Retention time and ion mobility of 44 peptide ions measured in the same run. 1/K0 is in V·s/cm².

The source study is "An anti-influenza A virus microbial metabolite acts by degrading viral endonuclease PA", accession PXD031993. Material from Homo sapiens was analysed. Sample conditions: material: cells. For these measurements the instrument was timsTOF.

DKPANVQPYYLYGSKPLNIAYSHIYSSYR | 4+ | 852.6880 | 60.7 min | 1.077
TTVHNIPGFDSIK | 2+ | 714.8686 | 38.6 min | 1.007
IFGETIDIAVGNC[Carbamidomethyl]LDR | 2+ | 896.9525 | 68.4 min | 1.128
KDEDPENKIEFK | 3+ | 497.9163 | 16.1 min | 0.798
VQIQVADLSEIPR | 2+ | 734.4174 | 58.8 min | 1.017
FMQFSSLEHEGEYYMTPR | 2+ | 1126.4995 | 61.9 min | 1.262
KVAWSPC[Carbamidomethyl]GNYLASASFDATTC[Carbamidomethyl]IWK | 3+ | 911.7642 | 71.7 min | 1.008
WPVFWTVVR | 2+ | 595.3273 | 79.9 min | 0.908
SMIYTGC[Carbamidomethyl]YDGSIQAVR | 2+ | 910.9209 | 46.5 min | 1.109
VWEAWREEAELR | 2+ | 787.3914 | 44.9 min | 1.093
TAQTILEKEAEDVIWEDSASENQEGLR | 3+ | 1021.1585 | 71.8 min | 1.190
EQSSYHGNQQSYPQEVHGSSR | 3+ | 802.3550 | 8.0 min | 0.925
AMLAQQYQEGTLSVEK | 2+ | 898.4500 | 40.3 min | 1.127
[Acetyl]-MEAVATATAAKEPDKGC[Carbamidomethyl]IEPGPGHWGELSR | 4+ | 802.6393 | 53.3 min | 1.038
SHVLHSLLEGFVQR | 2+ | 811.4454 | 50.0 min | 1.104
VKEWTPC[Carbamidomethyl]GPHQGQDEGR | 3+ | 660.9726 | 12.0 min | 0.850
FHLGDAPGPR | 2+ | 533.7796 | 22.6 min | 0.875
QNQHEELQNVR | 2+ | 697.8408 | 8.1 min | 0.985
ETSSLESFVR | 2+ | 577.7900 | 39.8 min | 0.895
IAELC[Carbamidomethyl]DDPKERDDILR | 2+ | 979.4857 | 30.9 min | 1.172
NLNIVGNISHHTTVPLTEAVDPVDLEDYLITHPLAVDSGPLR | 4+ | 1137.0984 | 83.9 min | 1.019
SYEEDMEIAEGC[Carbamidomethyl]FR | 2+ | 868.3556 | 53.6 min | 1.064
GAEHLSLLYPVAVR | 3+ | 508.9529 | 54.8 min | 0.844
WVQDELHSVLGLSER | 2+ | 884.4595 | 61.5 min | 1.153
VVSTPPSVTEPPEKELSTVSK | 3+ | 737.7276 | 37.0 min | 0.923
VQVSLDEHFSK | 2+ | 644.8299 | 28.7 min | 0.980
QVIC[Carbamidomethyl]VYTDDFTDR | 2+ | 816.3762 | 48.9 min | 1.067
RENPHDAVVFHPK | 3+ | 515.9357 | 9.8 min | 0.835
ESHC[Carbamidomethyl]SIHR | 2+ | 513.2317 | 4.7 min | 0.826
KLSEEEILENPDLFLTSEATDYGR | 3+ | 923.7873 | 74.9 min | 1.018
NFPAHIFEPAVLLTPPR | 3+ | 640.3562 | 75.1 min | 0.935
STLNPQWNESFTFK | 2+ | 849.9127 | 59.3 min | 1.079
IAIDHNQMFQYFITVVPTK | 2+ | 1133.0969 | 79.1 min | 1.292
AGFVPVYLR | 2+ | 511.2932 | 54.2 min | 0.870
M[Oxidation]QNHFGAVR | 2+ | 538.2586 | 8.4 min | 0.876
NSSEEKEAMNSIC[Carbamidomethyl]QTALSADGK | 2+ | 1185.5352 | 39.4 min | 1.319
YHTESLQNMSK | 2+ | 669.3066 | 12.6 min | 0.954
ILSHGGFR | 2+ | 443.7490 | 11.4 min | 0.845
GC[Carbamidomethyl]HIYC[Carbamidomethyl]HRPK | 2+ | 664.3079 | 6.6 min | 0.951
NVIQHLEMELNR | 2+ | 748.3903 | 52.8 min | 1.027
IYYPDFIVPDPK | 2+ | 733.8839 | 68.0 min | 1.019
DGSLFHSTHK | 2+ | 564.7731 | 9.3 min | 0.903
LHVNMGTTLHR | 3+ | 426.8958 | 18.7 min | 0.777
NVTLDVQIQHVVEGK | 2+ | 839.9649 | 51.2 min | 1.141